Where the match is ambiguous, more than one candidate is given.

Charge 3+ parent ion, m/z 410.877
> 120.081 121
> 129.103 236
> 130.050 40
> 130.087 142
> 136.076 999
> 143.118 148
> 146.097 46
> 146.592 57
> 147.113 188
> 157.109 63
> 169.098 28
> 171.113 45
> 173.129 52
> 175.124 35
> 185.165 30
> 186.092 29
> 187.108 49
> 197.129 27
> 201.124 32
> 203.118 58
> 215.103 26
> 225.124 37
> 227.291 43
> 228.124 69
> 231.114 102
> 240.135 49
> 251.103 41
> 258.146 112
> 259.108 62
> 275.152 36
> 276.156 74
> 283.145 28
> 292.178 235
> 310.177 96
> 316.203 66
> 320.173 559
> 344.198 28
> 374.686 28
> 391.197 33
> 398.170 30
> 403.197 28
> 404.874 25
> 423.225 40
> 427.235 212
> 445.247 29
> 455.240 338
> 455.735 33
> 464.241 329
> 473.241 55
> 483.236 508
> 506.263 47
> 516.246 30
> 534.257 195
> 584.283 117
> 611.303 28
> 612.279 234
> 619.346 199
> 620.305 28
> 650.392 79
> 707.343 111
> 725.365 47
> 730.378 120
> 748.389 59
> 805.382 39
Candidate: RYYELT[Dehydrated]FEK, strong, 90%
Mods: dehydration on T6
Chemical formula: C59H83N13O16
Intensity explained: 67%
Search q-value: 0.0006
Peak identities:
120.081  immonium F
129.103  y1-H2O
130.087  y1-NH3
136.076  immonium Y
147.113  y1
197.129  LT[Dehydrated] internal
203.118  T[Dehydrated]F-CO internal
231.114  T[Dehydrated]F internal
258.146  y2-H2O
276.156  y2
292.178  a2
310.177  y5++
320.173  b2
344.198  LT[Dehydrated]F internal
404.874  precursor-H2O+++
423.225  y3
455.240  a3
473.241  ELT[Dehydrated]F internal
483.236  b3
506.263  y4
584.283  a4
612.279  b4
619.346  y5
725.365  b5
730.378  y6-H2O
748.389  y6

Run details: The sample was taken from Arabidopsis thaliana. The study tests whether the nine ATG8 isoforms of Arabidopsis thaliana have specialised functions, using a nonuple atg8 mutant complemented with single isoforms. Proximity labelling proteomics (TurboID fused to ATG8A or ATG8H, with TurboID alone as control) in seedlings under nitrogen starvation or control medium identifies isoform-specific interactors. Sample details: strain: Col-0; material: seedlings, 7-day-old; extract: streptavidin pull-down of biotinylated proteins, on-bead trypsin digest. Protease used: trypsin. The spectra come from Orbitrap Exploris 480, and fragmentation was by HCD.